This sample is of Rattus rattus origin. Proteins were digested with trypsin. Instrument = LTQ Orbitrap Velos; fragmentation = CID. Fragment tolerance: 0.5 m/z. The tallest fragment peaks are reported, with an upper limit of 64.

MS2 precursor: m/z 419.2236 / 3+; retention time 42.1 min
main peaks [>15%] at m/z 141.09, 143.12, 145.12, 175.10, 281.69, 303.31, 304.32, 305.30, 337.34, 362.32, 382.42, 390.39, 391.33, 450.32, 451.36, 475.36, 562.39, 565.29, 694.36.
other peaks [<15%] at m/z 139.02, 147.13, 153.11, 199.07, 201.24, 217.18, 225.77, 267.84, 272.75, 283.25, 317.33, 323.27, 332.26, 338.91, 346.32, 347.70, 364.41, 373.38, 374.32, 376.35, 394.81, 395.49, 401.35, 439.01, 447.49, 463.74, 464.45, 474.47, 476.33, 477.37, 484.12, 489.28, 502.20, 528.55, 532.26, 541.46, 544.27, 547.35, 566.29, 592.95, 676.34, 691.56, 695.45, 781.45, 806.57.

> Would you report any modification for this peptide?
Yes, it is modified: an iTRAQ 8-plex tag on the N-terminus.

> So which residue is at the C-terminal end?
That is arginine (R).

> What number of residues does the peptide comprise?
A total of 8 residues.

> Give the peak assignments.
175.10: y1
303.31: y2
450.32: y3
225.77: y3++
565.29: y4
283.25: y4++
694.36: y5
347.70: y5++
781.45: y6
391.33: y6++
362.32: b1
475.36: b2
562.39: b3
691.56: b4
346.32: b4++
806.57: b5
541.46: b7++
676.34: y5-H2O
337.34: b4-H2O++
394.81: b5-H2O++
532.26: b7-H2O++
451.36: y3 isotope
476.33: b2 isotope
566.29: y4 isotope
695.45: y5 isotope

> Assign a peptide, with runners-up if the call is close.
  [iTRAQ8plex]-GLSEDFQR - 99%